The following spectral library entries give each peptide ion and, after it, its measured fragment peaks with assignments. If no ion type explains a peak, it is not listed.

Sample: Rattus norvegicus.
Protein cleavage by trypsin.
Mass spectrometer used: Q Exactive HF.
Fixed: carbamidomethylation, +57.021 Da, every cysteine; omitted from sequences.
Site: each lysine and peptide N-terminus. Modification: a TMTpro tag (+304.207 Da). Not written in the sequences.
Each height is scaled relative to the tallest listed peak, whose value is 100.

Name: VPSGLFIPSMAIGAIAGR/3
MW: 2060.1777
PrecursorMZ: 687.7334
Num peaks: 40
120.081 45 imm F
157.097 2 int. PS-CO
167.081 2 int. PS-H2O
175.119 2 y(1)
185.092 4 int. PS
232.140 1 y(2)
242.150 1 int. AIG
286.151 1 y(3)-NH3
298.122 3 int. PSM-H2O
303.177 2 y(3)
305.215 2 intact tag
316.132 4 int. PSM
355.197 1 int. PSGL
376.288 4 a(1)
387.170 7 int. PSMA
404.283 29 b(1)
416.262 2 y(4)
487.298 3 y(5)
500.254 2 int. PSMAI
502.266 2 int. PSGLF
544.320 17 y(6)
588.368 1 b(3)
615.348 1 int. PSGLFI
627.378 3 b(4)-H2O
645.389 27 b(4)
657.404 12 y(7)
728.441 13 y(8)
730.478 6 a(5)
758.473 53 b(5)
859.481 9 y(9)
877.546 6 a(6)
905.541 36 b(6)
946.514 14 y(10)
990.629 2 a(7)
1018.626 11 b(7)
1025.556 3 y(11)-H2O
1026.546 2 y(11)-NH3
1043.566 100 y(11)
1156.650 3 y(12)
1303.719 1 y(13)
Est. probability: 99%

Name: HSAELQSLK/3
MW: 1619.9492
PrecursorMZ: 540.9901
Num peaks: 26
110.071 37 imm H
159.077 3 int. SA
221.640 19 b(1)++
305.215 17 intact tag
414.279 12 a(1)
442.273 59 b(1)
451.320 62 y(1)
501.311 6 a(2)
511.295 15 b(2)-H2O
529.306 28 b(2)
564.404 20 y(2)
572.348 6 a(3)
582.332 18 b(3)-H2O
600.343 28 b(3)
633.426 2 y(3)-H2O
651.436 39 y(3)
701.391 18 a(4)
711.375 6 b(4)-H2O
729.385 100 b(4)
761.485 6 y(4)-H2O
762.469 11 y(4)-NH3
779.495 9 y(4)
814.474 6 a(5)
842.469 29 b(5)
970.527 5 b(6)
1039.547 5 b(7)-H2O
Est. probability: 99%